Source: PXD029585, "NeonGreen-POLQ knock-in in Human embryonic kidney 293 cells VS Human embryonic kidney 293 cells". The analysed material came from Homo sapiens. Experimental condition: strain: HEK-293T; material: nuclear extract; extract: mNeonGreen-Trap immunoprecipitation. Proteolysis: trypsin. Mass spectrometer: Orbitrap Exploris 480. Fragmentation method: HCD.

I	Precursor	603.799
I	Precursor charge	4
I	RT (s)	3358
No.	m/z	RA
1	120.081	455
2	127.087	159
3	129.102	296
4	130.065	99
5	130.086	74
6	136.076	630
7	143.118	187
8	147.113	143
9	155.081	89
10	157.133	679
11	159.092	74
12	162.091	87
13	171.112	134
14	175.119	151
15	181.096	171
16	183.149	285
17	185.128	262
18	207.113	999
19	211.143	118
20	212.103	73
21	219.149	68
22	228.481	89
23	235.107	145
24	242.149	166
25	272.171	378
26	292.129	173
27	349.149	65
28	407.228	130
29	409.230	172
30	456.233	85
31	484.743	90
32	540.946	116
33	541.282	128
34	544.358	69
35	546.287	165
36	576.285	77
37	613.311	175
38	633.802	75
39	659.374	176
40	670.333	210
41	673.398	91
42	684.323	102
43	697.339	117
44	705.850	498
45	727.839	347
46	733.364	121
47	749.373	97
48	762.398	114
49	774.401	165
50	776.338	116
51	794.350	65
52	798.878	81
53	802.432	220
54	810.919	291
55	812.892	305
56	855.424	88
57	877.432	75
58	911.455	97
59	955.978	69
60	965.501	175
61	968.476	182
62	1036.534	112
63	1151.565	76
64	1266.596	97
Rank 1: SFGPNSLLMHQVSHQVENPYK
Probability correct: 0.90
Monoisotopic mass: 2411.1692 Da
Intensity explained: 30%
Backbone bonds with an ion: 9 of 20
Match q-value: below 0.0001
Protein match: Zinc finger and SCAN domain-containing protein 29 (ZSCAN29, Q8IWY8)
Measured neutral mass: 2411.167 Da
Fragment assignments:
120.081 immonium F
129.102 y1-18
130.086 y1-17
136.076 immonium Y
147.113 y1
207.113 a2
235.107 b2
292.129 b3
407.228 y3
733.364 y12(2+)
749.373 y6
798.878 y13(2+)
855.424 y14(2+)
877.432 y7
Further peaks fit a co-eluting peptide: ALGLSTDDAYEELRQK (3+, m/z 603.64): b2 185.128, b3 242.149, y4 544.358, y5 673.398, y7 965.501, y8 1036.534, y9 1151.565, y10 1266.596